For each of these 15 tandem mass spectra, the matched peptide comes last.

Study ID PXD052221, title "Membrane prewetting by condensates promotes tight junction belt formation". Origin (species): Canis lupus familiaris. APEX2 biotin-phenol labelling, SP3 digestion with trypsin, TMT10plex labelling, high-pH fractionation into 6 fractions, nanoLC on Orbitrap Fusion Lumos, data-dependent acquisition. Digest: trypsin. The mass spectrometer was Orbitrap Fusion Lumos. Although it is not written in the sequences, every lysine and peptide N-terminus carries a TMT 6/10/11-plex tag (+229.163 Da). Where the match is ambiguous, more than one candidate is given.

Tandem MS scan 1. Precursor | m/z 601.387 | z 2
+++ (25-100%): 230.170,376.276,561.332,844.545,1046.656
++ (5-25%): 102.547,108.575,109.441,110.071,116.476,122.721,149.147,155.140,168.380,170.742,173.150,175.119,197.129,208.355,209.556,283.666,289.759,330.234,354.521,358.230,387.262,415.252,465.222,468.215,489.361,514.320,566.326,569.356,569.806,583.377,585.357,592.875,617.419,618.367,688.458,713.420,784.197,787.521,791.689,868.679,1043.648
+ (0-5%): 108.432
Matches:
#1 QGVAQLK (almost certain)
Modifications: only the fixed ones | Bond coverage: 6 of 6 | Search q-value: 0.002
Identified fragments: 230.17 -> whole tag; 330.23 -> a1+; 358.23 -> b1+; 376.28 -> y1+; 415.25 -> b2+; 489.36 -> y2+; 514.32 -> b3+; 585.36 -> b4+; 592.88 -> precursor-NH3++; 617.42 -> y3+; 688.46 -> y4+; 713.42 -> b5+; 787.52 -> y5+; 844.55 -> y6+

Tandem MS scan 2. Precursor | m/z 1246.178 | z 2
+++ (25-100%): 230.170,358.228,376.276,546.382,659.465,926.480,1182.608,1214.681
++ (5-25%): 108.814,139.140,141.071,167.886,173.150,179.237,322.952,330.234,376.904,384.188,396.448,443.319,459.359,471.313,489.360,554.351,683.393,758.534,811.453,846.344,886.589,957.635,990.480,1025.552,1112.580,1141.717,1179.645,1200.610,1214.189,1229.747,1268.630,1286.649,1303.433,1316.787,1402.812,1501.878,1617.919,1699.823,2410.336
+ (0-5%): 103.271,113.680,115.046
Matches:
#1 QLM[Oxidation]EQDVSSSPSAQVIGLK (almost certain)
Modifications: oxidation on M3 | Bond coverage: 12 of 18 | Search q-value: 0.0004
Identified fragments: 230.17 -> whole tag; 330.23 -> a1+; 358.23 -> b1+; 376.28 -> y1+; 384.19 -> int PSAQ; 443.32 -> a2+; 471.31 -> b2+; 489.36 -> y2+; 546.38 -> y3+; 554.35 -> b3-CH4SO+; 659.47 -> y4+; 683.39 -> b4-CH4SO+; 758.53 -> y5+; 811.45 -> b5-CH4SO+; 886.59 -> y6+; 926.48 -> b6-CH4SO+; 957.64 -> y7+; 990.48 -> b6+; 1025.55 -> b7-CH4SO+; 1112.58 -> b8-CH4SO+; 1141.72 -> y9+; 1286.65 -> b10-CH4SO+; 1402.81 -> y12+; 1501.88 -> y13+

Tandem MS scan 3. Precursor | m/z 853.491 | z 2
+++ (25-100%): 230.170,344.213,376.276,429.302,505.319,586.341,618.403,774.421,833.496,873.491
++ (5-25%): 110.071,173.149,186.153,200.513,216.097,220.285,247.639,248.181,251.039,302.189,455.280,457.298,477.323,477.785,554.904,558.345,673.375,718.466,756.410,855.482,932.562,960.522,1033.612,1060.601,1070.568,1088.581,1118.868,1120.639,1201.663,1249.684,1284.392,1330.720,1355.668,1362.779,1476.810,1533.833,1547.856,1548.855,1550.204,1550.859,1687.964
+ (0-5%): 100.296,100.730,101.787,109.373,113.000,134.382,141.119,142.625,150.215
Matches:
#1 NLESTVSQIEK (almost certain)
Modifications: only the fixed ones | Bond coverage: 10 of 10 | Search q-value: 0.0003 | Protein: Rho-associated protein kinase (ROCK1, A0A8C0RLW4)
Identified fragments: 216.10 -> int SQ; 230.17 -> whole tag; 344.21 -> b1+; 376.28 -> y1+; 429.30 -> a2+; 457.30 -> b2+; 505.32 -> y2+; 558.35 -> a3+; 586.34 -> b3+; 618.40 -> y3+; 673.38 -> b4+; 756.41 -> b5-H2O+; 774.42 -> b5+; 833.50 -> y5+; 855.48 -> b6-H2O+; 873.49 -> b6+; 932.56 -> y6+; 960.52 -> b7+; 1033.61 -> y7+; 1070.57 -> b8-H2O+; 1088.58 -> b8+; 1120.64 -> y8+; 1201.66 -> b9+; 1249.68 -> y9+; 1330.72 -> b10+; 1362.78 -> y10+

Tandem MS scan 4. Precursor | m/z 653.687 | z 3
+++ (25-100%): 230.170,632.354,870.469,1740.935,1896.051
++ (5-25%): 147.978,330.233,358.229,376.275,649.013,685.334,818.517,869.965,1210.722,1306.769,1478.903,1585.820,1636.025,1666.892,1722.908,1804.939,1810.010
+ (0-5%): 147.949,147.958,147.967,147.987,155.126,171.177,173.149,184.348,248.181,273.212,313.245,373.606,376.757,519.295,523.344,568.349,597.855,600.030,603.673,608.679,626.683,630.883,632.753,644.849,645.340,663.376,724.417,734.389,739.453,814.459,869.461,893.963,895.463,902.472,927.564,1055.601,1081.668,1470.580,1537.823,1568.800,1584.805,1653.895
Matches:
#1 QM[Oxidation]EDEKNSFK (highly likely)
Modifications: oxidation on M2 | Bond coverage: 7 of 9 | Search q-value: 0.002 | Protein: Myosin-9 (MYH9, Q258K2)
Identified fragments: 230.17 -> whole tag; 330.23 -> a1+; 358.23 -> b1+; 376.28 -> y1+; 523.34 -> y2+; 632.35 -> precursor-CH4SO+++; 663.38 -> y7++; 685.33 -> b4-CH4SO+; 724.42 -> y4+; 1081.67 -> y5+; 1210.72 -> y6+; 1537.82 -> y9-CH4SO+; 1584.81 -> y9-NH3+

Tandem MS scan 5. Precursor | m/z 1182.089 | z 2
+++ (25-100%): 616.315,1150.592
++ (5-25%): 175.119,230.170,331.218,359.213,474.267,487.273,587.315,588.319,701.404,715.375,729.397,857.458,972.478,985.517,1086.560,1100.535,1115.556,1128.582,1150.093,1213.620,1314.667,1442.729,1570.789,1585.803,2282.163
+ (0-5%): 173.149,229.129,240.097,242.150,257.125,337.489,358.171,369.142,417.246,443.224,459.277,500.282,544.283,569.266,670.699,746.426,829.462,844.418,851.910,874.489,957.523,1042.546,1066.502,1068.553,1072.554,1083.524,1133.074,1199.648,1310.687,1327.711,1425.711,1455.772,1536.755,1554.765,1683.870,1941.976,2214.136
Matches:
#1 EQELQQTLQQEQSM[Oxidation]LER (almost certain)
Modifications: oxidation on M14 | Bond coverage: 12 of 16 | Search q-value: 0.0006 | Protein: Plectin (PLEC, A0A8I3N0L9)
Identified fragments: 175.12 -> y1+; 230.17 -> whole tag; 331.22 -> a1+; 358.17 -> int QQT; 359.21 -> b1+; 417.25 -> y3+; 459.28 -> a2+; 487.27 -> b2+; 500.28 -> y4-CH4SO+; 587.32 -> y5-CH4SO+; 588.32 -> a3+; 616.32 -> b3+; 701.40 -> a4+; 715.38 -> y6-CH4SO+; 729.40 -> b4+; 829.46 -> a5+; 844.42 -> y7-CH4SO+; 857.46 -> b5+; 957.52 -> a6+; 972.48 -> y8-CH4SO+; 985.52 -> b6+; 1068.55 -> b7-H2O+; 1086.56 -> b7+; 1100.54 -> y9-CH4SO+; 1150.09 -> precursor-CH4SO++; 1199.65 -> b8+; 1213.62 -> y10-CH4SO+; 1310.69 -> b9-NH3+; 1314.67 -> y11-CH4SO+; 1327.71 -> b9+; 1442.73 -> y12-CH4SO+; 1455.77 -> b10+; 1570.79 -> y13-CH4SO+; 1683.87 -> y14-CH4SO+

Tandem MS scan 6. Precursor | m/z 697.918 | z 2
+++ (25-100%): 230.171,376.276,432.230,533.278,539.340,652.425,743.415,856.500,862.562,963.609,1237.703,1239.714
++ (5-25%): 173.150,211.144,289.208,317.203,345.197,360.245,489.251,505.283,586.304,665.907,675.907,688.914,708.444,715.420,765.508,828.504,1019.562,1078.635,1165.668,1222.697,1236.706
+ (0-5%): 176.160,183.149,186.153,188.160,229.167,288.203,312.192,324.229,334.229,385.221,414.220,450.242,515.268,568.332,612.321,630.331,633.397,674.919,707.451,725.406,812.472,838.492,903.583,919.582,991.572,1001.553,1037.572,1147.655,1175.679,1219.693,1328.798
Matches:
#1 SDTPLIYK (almost certain)
Modifications: only the fixed ones | Bond coverage: 7 of 7 | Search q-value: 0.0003 | Protein: Isoleucine--tRNA ligase, cytoplasmic (IARS1, A0A8C0M0E3)
Identified fragments: 183.15 -> int PL-CO; 211.14 -> int PL; 230.17 -> whole tag; 289.21 -> a1+; 312.19 -> int TPL; 317.20 -> b1+; 324.23 -> int PLI; 376.28 -> y1+; 414.22 -> b2-H2O+; 432.23 -> b2+; 505.28 -> a3+; 515.27 -> b3-H2O+; 533.28 -> b3+; 539.34 -> y2+; 612.32 -> b4-H2O+; 630.33 -> b4+; 652.43 -> y3+; 688.91 -> precursor-H2O++; 715.42 -> a5+; 725.41 -> b5-H2O+; 743.42 -> b5+; 765.51 -> y4+; 828.50 -> a6+; 838.49 -> b6-H2O+; 856.50 -> b6+; 862.56 -> y5+; 963.61 -> y6+; 991.57 -> a7+; 1001.55 -> b7-H2O+; 1019.56 -> b7+; 1078.64 -> y7+

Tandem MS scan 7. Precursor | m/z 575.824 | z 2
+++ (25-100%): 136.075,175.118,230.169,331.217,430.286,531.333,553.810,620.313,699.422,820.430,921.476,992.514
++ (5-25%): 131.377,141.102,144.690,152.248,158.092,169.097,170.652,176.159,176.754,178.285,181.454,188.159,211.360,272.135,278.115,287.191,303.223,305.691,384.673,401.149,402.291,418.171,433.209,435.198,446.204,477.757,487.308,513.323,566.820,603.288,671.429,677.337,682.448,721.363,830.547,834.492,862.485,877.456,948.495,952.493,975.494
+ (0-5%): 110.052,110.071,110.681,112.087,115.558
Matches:
#1 TVTPAYNR (almost certain)
Modifications: only the fixed ones | Bond coverage: 6 of 7 | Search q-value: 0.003 | Protein: Tight junction protein 1 (TJP1, O97758)
Identified fragments: 112.09 -> immonium R-NH3; 136.08 -> immonium Y; 141.10 -> int PA-CO; 158.09 -> y1-NH3+; 169.10 -> int PA; 175.12 -> y1+; 230.17 -> whole tag; 272.14 -> y2-NH3+; 278.12 -> int YN; 303.22 -> a1+; 331.22 -> b1+; 402.29 -> a2+; 430.29 -> b2+; 433.21 -> int TPAY; 435.20 -> y3-NH3+; 446.20 -> int PAYN; 513.32 -> b3-H2O+; 531.33 -> b3+; 566.82 -> precursor-H2O++; 603.29 -> y5-NH3+; 620.31 -> y5+; 671.43 -> a5+; 699.42 -> b5+; 721.36 -> y6+; 820.43 -> y7+; 834.49 -> a6+; 862.49 -> b6+

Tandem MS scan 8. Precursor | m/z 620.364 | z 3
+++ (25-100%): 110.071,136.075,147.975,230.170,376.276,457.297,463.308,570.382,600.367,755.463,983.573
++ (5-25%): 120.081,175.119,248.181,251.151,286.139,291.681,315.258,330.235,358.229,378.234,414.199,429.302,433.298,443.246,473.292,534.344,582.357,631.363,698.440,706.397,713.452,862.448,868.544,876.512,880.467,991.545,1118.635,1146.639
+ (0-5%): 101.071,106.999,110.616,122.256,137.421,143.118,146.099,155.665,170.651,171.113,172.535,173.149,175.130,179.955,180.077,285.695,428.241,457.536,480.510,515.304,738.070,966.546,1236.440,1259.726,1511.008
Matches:
#1 QVLQGLDYLHSK (almost certain)
Modifications: only the fixed ones | Bond coverage: 11 of 11 | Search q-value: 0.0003
Identified fragments: 101.07 -> immonium Q; 110.07 -> immonium H; 136.08 -> immonium Y; 143.12 -> int GL-CO; 171.11 -> int GL; 230.17 -> whole tag; 251.15 -> int LH; 286.14 -> int GLD; 291.68 -> y3-H2O++; 330.24 -> a1+; 358.23 -> b1+; 376.28 -> y1+; 414.20 -> int QGLD; 429.30 -> a2+; 457.30 -> b2+; 463.31 -> y2+; 570.38 -> b3+; 582.36 -> y3-H2O+; 600.37 -> y3+; 698.44 -> b4+; 713.45 -> y4+; 755.46 -> b5+; 868.54 -> b6+; 876.51 -> y5+; 966.55 -> b7-NH3+; 983.57 -> b7+; 991.55 -> y6+; 1118.64 -> a8+; 1146.64 -> b8+; 1259.73 -> b9+

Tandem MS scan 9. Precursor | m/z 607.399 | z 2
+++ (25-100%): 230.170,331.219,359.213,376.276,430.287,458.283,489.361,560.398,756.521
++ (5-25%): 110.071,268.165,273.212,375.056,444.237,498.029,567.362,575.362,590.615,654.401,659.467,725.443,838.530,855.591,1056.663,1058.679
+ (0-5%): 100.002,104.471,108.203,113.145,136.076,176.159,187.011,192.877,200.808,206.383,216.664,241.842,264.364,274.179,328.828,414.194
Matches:
#1 EVPVAIK (almost certain)
Modifications: only the fixed ones | Bond coverage: 6 of 6 | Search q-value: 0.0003
Identified fragments: 230.17 -> whole tag; 268.17 -> int PVA; 331.22 -> a1+; 359.21 -> b1+; 376.28 -> y1+; 430.29 -> a2+; 458.28 -> b2+; 489.36 -> y2+; 560.40 -> y3+; 654.40 -> b4+; 659.47 -> y4+; 725.44 -> b5+; 756.52 -> y5+; 838.53 -> b6+; 855.59 -> y6+

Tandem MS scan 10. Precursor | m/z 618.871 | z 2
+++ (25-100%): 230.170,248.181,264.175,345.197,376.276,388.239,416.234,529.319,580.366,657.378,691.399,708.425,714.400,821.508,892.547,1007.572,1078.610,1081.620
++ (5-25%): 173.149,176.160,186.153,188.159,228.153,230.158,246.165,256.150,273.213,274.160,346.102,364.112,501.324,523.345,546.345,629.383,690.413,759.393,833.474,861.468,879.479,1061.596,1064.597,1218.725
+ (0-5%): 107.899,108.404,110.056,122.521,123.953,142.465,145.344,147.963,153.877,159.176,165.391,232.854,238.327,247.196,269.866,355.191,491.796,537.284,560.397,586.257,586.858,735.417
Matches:
#1 DALQGFK (almost certain)
Modifications: only the fixed ones | Bond coverage: 6 of 6 | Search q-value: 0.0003
Identified fragments: 230.17 -> whole tag; 345.20 -> b1+; 376.28 -> y1+; 388.24 -> a2+; 416.23 -> b2+; 501.32 -> a3+; 523.35 -> y2+; 529.32 -> b3+; 580.37 -> y3+; 629.38 -> a4+; 657.38 -> b4+; 690.41 -> y4-H2O+; 691.40 -> y4-NH3+; 708.43 -> y4+; 714.40 -> b5+; 821.51 -> y5+; 833.47 -> a6+; 861.47 -> b6+; 892.55 -> y6+

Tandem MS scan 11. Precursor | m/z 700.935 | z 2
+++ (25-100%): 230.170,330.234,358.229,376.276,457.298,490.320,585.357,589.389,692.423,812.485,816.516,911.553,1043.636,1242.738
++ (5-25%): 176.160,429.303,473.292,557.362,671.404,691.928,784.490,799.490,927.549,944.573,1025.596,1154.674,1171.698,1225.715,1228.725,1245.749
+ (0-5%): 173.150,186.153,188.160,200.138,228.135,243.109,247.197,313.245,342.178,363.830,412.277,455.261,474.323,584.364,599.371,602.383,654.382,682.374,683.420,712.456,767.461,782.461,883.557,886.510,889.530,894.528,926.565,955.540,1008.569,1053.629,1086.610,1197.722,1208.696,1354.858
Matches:
#1 QVQNLVNK (almost certain)
Modifications: only the fixed ones | Bond coverage: 6 of 7 | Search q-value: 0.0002
Identified fragments: 200.14 -> int VQ-CO; 228.14 -> int VQ; 230.17 -> whole tag; 243.11 -> int QN; 330.23 -> a1+; 342.18 -> int VQN; 358.23 -> b1+; 376.28 -> y1+; 429.30 -> a2+; 455.26 -> int VQNL; 457.30 -> b2+; 473.29 -> y2-NH3+; 490.32 -> y2+; 557.36 -> a3+; 585.36 -> b3+; 589.39 -> y3+; 682.37 -> b4-NH3+; 691.93 -> precursor-H2O++; 692.42 -> precursor-NH3++; 784.49 -> a5+; 799.49 -> y5-NH3+; 812.49 -> b5+; 816.52 -> y5+; 883.56 -> a6+; 894.53 -> b6-NH3+; 911.55 -> b6+; 927.55 -> y6-NH3+; 944.57 -> y6+; 1008.57 -> b7-NH3+; 1025.60 -> b7+; 1043.64 -> y7+

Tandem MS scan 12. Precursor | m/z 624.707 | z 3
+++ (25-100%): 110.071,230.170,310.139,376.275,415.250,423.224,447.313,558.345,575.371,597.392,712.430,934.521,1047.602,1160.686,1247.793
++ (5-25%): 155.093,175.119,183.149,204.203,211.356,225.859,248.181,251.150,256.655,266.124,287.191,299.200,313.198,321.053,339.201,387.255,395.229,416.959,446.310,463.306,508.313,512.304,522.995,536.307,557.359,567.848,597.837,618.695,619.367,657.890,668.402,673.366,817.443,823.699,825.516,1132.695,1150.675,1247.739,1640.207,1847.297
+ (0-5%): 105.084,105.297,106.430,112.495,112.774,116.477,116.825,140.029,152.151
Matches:
#1 GQPLPPDLLHQAK (almost certain)
Modifications: only the fixed ones | Bond coverage: 11 of 12 | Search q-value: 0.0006 | Protein: Multifunctional protein CAD (CAD, A0A8C0MFG4)
Identified fragments: 110.07 -> immonium H; 230.17 -> whole tag; 251.15 -> int LH; 266.12 -> int HQ; 287.19 -> b1+; 310.14 -> int PPD; 339.20 -> int QPL; 376.28 -> y1+; 387.26 -> a2+; 415.25 -> b2+; 423.22 -> int LPPD; 447.31 -> y2+; 512.30 -> b3+; 536.31 -> int PPDLL; 557.36 -> y3-H2O+; 558.35 -> y3-NH3+; 575.37 -> y3+; 673.37 -> int PPDLLH; 712.43 -> y4+; 825.52 -> y5+; 934.52 -> b7+; 1047.60 -> b8+; 1132.70 -> a9+; 1150.68 -> y8+; 1160.69 -> b9+; 1247.74 -> y9+

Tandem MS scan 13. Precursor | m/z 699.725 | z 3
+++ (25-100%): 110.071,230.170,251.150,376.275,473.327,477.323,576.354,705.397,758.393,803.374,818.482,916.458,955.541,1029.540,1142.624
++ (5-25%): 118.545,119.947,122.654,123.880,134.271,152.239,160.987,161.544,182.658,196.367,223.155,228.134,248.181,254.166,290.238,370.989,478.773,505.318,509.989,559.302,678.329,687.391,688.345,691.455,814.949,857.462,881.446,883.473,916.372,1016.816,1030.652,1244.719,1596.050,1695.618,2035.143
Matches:
#1 NQSEDLIIHLEAEK (almost certain)
Modifications: only the fixed ones | Bond coverage: 11 of 13 | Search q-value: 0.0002 | Protein: Golgin A4 (GOLGA4, A0A8P0PQR9)
Identified fragments: 110.07 -> immonium H; 223.16 -> int IH-CO; 230.17 -> whole tag; 251.15 -> int IH; 376.28 -> y1+; 505.32 -> y2+; 559.30 -> b3+; 576.35 -> y3+; 687.39 -> y4-H2O+; 688.35 -> b4+; 705.40 -> y4+; 803.37 -> b5+; 818.48 -> y5+; 916.46 -> b6+; 955.54 -> y6+; 1029.54 -> b7+; 1142.62 -> b8+

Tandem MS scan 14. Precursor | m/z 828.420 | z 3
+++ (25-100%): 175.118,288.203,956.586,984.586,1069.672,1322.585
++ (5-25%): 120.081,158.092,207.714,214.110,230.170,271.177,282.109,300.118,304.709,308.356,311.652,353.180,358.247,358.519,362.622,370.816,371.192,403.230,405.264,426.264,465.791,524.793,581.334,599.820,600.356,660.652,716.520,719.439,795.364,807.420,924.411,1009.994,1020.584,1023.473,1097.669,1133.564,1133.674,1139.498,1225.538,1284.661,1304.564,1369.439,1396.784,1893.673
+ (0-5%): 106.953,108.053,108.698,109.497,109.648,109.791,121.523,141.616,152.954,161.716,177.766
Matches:
#1 GRPITM[Oxidation]FIPSDVENYDDIR (almost certain)
Modifications: oxidation on M6 | Bond coverage: 9 of 18 | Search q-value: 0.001 | Protein: Echinoderm microtubule-associated protein-like 4 (EML4, A0A8C0TUU9)
Identified fragments: 120.08 -> immonium F; 158.09 -> y1-NH3+; 175.12 -> y1+; 230.17 -> whole tag; 271.18 -> y2-NH3+; 282.11 -> int PSD-H2O; 288.20 -> y2+; 300.12 -> int PSD; 403.23 -> y3+; 426.26 -> b2-NH3+; 524.79 -> b7++; 581.33 -> b8++; 795.36 -> y6+; 924.41 -> y7+; 984.59 -> b7-CH4SO+; 1023.47 -> y8+; 1097.67 -> b8-CH4SO+; 1225.54 -> y10+; 1304.56 -> y11-H2O+; 1322.59 -> y11+; 1396.78 -> b11-CH4SO+

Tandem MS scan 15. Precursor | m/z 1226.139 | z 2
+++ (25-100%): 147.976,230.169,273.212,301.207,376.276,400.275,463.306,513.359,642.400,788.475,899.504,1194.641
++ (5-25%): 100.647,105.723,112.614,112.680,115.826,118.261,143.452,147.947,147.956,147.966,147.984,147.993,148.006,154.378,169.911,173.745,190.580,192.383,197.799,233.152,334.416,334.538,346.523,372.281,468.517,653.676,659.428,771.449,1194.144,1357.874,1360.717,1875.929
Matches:
#1 AVLEEQQGGSELEELM[Oxidation]SK (highly likely)
Modifications: oxidation on M16 | Bond coverage: 8 of 17 | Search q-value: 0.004
Identified fragments: 230.17 -> whole tag; 273.21 -> a1+; 301.21 -> b1+; 372.28 -> a2+; 376.28 -> y1+; 400.28 -> b2+; 463.31 -> y2+; 513.36 -> b3+; 642.40 -> b4+; 659.43 -> y4-CH4SO+; 771.45 -> b5+; 788.48 -> y5-CH4SO+; 899.50 -> b6+; 1194.14 -> precursor-CH4SO++; 1360.72 -> y11-CH4SO+